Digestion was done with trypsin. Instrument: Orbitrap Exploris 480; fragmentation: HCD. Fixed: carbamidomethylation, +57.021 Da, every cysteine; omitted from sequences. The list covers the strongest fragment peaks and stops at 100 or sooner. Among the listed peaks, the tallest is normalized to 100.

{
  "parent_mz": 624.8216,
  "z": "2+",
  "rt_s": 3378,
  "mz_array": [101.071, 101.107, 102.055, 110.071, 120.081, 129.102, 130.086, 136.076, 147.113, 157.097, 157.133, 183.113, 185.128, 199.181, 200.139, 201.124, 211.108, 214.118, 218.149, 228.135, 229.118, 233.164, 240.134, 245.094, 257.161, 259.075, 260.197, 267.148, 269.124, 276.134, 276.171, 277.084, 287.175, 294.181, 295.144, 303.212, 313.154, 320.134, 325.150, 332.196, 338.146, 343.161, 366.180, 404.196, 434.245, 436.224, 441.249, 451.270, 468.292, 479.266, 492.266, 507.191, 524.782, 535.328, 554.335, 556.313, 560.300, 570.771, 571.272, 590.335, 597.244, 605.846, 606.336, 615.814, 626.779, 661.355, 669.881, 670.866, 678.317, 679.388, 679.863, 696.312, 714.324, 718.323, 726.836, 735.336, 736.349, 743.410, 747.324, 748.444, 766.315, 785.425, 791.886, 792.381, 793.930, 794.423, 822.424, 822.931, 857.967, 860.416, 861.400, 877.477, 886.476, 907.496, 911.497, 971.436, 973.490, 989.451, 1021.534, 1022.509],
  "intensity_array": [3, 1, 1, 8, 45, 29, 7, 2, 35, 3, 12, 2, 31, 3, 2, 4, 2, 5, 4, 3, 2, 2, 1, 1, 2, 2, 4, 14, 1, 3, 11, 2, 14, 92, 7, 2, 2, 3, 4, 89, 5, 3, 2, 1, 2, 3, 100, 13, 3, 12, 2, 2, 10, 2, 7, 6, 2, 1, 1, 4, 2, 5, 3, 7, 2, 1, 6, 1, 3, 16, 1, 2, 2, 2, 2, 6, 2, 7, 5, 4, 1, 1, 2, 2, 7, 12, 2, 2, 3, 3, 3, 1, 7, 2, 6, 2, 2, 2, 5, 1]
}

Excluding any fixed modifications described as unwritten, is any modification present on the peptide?
Nope.

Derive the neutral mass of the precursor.
Mass (neutral) 1247.629 Da, computed as (m/z − 1.00728) × 2.

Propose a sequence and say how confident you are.
EAHYNVFQLK
Confidence: 0.99

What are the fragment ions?
101.071 Q immonium | 101.107 K immonium | 102.055 a1 | 110.071 H immonium | 120.081 F immonium | 129.102 y1-H2O | 130.086 y1-NH3 | 136.076 Y immonium | 147.113 y1 | 260.197 y2 | 320.134 b3-H2O | 338.146 b3 | 524.782 y8^2 | 535.328 y4 | 560.300 y9^2 | 597.244 b5-H2O | 615.814 precursor-H2O^2 | 696.312 b6-H2O | 714.324 b6 | 911.497 y7 | 971.436 b8-H2O | 989.451 b8
Probable second peptide in the scan: AGVDIDM[+15.9949]TKRK, charge 2, m/z 625.33; its peaks: 228.135 b3 | 303.212 y2 | 343.161 b4 | 571.272 b6 | 679.388 y5 | 794.423 y6 | 907.496 y7